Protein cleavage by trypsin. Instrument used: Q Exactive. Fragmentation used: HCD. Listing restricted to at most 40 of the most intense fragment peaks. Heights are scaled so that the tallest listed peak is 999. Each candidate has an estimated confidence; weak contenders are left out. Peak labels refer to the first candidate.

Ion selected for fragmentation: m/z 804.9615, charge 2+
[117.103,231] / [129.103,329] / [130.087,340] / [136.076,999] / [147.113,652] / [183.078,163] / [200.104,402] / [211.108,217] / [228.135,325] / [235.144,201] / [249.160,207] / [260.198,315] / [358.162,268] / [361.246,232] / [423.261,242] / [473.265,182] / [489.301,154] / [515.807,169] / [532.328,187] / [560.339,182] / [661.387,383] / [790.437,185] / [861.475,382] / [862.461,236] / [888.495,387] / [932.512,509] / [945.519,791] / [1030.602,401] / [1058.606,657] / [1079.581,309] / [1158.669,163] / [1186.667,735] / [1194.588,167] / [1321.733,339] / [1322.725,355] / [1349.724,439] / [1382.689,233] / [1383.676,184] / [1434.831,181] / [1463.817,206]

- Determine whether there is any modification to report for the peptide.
  Negative.

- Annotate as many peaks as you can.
    147.11 y1+
  260.20 y2+
  423.26 y3+
  532.33 b4+
  888.50 b8+
  945.52 b9+
  473.27 b9++
  1058.61 b10+
  1186.67 b11+
  1349.72 b12+
  129.10 y1-H2O+
  130.09 y1-NH3+
  235.14 a2+
  1030.60 a10+
  1158.67 a11+
  1321.73 a12+
  228.14 int GGL
  136.08 immonium Y

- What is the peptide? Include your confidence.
  VYIRGGLEGIQYIK - confident, 99%